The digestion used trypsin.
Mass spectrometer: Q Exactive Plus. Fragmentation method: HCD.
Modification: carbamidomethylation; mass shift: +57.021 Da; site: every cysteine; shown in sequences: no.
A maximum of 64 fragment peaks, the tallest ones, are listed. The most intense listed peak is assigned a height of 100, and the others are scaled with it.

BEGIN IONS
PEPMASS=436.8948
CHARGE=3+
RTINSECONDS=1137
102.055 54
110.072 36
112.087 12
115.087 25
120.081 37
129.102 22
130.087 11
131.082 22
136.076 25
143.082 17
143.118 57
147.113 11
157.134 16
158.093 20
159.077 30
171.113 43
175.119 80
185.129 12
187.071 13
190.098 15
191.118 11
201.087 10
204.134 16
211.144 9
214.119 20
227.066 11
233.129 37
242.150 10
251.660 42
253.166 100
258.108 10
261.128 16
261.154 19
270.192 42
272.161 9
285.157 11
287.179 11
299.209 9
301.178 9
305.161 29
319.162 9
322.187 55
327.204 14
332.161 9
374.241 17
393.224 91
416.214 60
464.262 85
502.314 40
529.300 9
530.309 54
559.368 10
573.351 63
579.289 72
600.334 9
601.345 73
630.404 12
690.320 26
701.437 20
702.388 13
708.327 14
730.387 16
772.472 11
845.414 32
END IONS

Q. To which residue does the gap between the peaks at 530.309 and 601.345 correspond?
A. The separation is 71.036, consistent with alanine (A) at residue mass 71.037.

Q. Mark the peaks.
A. 102.055 imm(E); 112.087 imm(R-NH3); 115.087 int AA-CO; 120.081 imm(F); 136.076 imm(Y); 143.082 int AA; 158.093 y1-NH3; 159.077 int DA-CO; 175.119 y1; 187.071 int DA; 201.087 int AE; 253.166 b2-NH3; 258.108 int DAA; 270.192 b2; 301.178 b5^2; 305.161 y2-NH3; 322.187 y2; 332.161 int PYA; 393.224 y3; 464.262 y4; 502.314 a4; 530.309 b4; 573.351 a5; 579.289 y5; 601.345 b5; 690.320 y6-H2O; 708.327 y6; 730.387 b6; 845.414 b7

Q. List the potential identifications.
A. LRPYAEDAAFR
Assignment confidence: 0.99

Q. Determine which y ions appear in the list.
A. y1, y2, y3, y4, y5 and y6.

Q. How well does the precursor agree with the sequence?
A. Theoretical m/z = 436.8947, thus error = +0.3 ppm.